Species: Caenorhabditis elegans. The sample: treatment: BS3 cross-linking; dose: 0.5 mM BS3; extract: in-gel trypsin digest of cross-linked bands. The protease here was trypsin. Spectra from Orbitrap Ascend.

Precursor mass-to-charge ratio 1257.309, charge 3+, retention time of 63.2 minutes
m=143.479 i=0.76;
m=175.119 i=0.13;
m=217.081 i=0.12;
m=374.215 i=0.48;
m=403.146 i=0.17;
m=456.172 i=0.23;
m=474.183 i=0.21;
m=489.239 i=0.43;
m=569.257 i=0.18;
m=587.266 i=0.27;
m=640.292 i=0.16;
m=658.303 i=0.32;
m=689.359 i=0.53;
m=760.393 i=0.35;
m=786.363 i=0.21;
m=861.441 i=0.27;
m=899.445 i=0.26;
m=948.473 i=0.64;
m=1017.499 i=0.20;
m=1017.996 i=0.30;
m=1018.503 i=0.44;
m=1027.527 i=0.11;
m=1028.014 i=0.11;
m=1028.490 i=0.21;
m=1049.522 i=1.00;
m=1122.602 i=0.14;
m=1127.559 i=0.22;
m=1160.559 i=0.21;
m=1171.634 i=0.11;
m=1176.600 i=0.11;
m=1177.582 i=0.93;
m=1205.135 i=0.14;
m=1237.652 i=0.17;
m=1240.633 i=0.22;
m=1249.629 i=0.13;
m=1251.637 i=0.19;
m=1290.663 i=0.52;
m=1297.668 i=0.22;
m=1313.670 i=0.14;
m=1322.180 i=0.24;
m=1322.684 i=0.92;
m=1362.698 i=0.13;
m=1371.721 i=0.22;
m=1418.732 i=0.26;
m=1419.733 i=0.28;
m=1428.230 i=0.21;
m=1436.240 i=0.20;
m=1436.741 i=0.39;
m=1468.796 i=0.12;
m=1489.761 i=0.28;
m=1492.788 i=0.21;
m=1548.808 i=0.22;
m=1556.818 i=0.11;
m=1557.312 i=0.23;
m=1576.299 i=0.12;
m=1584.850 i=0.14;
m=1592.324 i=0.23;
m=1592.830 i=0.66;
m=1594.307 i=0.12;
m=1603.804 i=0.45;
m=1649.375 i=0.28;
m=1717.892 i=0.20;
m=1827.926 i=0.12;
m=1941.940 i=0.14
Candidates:
- SEADALAQLEVGEDVKGIDIINAQLQTSTASIDAQR	99%
Modified residues: none; Formula: C158H265N45O61; Theoretical neutral mass: 3768.9018 Da; Matched intensity: 74%; Bond coverage: 24 of 35; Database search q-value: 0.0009; Residues whose order the peaks leave open: S1-E2, A3-D4, G12-D14, V15-I20, S31-I32, A34-Q35
Peak labels:
* 175.119 = y1
* 217.081 = b2
* 374.215 = y3
* 403.146 = b4
* 456.172 = b5-H2O
* 474.183 = b5
* 489.239 = y4
* 569.257 = b6-H2O
* 587.266 = b6
* 640.292 = b7-H2O
* 658.303 = b7
* 689.359 = y6
* 760.393 = y7
* 786.363 = b8
* 861.441 = y8
* 899.445 = b9
* 948.473 = y9
* 1018.503 = b20-H2O++
* 1027.527 = b20++
* 1028.490 = b10
* 1049.522 = y10
* 1127.559 = b11
* 1160.559 = y11-NH3
* 1171.634 = y22++
* 1176.600 = b23++
* 1177.582 = y11
* 1240.633 = b24++
* 1251.637 = precursor-NH3+++
* 1290.663 = y12
* 1313.670 = y25-NH3++
* 1322.180 = y25++
* 1362.698 = y26-H2O++
* 1371.721 = y26++
* 1418.732 = y13
* 1419.733 = y13 isotope
* 1436.240 = y27++
* 1436.741 = y27++ isotope
* 1489.761 = y14
* 1492.788 = y28++
* 1556.818 = y29++
* 1557.312 = y29++ isotope
* 1576.299 = b31-NH3++
* 1592.324 = y30++
* 1592.830 = y30++ isotope
* 1603.804 = y15